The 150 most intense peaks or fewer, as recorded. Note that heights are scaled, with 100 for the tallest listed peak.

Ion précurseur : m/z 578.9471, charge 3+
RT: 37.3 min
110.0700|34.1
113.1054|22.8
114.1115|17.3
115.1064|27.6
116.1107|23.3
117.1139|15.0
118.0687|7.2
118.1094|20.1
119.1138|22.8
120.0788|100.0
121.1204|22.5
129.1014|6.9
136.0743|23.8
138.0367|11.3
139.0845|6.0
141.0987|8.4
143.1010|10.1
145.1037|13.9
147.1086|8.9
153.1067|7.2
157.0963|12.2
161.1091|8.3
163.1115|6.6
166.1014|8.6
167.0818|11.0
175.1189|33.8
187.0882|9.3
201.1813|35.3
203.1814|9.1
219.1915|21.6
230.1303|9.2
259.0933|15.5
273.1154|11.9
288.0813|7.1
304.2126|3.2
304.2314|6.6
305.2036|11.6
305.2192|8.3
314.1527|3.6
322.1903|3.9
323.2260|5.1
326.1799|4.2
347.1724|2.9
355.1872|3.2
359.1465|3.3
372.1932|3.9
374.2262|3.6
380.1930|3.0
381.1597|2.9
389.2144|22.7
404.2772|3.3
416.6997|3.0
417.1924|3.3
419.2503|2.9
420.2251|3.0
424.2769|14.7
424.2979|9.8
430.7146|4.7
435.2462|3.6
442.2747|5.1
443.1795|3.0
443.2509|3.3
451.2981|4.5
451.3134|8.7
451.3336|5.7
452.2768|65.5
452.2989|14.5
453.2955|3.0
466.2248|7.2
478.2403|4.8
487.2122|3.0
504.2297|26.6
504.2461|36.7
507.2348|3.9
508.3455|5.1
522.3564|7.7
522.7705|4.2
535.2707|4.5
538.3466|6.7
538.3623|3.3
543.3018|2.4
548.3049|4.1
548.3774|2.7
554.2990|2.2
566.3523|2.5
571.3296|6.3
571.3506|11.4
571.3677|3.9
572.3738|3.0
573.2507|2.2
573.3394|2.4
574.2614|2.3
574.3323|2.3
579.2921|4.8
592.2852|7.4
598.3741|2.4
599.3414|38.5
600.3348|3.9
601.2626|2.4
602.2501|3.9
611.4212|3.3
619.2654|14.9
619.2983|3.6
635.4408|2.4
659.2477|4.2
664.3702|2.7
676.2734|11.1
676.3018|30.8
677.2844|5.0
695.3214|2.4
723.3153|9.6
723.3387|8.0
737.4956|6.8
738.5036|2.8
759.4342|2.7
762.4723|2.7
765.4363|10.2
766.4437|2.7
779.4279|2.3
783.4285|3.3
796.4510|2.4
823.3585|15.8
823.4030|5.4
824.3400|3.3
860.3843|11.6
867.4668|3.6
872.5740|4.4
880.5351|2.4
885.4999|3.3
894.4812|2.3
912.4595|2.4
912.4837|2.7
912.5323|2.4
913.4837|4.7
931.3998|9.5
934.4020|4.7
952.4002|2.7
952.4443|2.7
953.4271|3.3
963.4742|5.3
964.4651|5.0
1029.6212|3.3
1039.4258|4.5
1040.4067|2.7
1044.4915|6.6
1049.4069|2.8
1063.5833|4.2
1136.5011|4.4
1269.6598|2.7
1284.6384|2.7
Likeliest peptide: (itraq8)-FFPSEFGN(deam)DVDR
Confidence: 0.99
Share of listed intensity explained: 38% | Cleavages seen: 10 of 11 | Precursor neutral mass: 1733.819 Da | Order not fixed by the main ion series: V10-D11
Identified fragments:
  452.2768 b1
  599.3414 b2
  504.2461 y4
  175.1189 y1
  676.3018 y6
  115.1064 reporter ion
  116.1107 reporter ion
  119.1138 reporter ion
  113.1054 reporter ion
  389.2144 y3
  121.1204 reporter ion
  118.1094 reporter ion
  114.1115 reporter ion
  823.3585 y7
  117.1139 reporter ion
  619.2654 y5
  273.1154 y2-17
  571.3506 a2
  765.4363 b4-18
  288.0813 int. GN(deam)D
  934.4020 y8-18
  1039.4258 y9
  1136.5011 y10
  372.1932 y3-17
  602.2501 y5-17
  783.4285 b4
  487.2122 y4-17
  766.4437 b4-18 isotope
  912.4837 b5
  952.4002 y8
  601.2626 y5-18
  894.4812 b5-18

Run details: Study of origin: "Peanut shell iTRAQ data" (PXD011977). Material from Arachis hypogaea was analysed. Conditions of this sample: run type: fraction series; material: shell; extract: high-pH reversed-phase peptide fraction; itraq channels: mixed treatment conditions. Digestion was done with trypsin. Instrument used: TripleTOF 5600.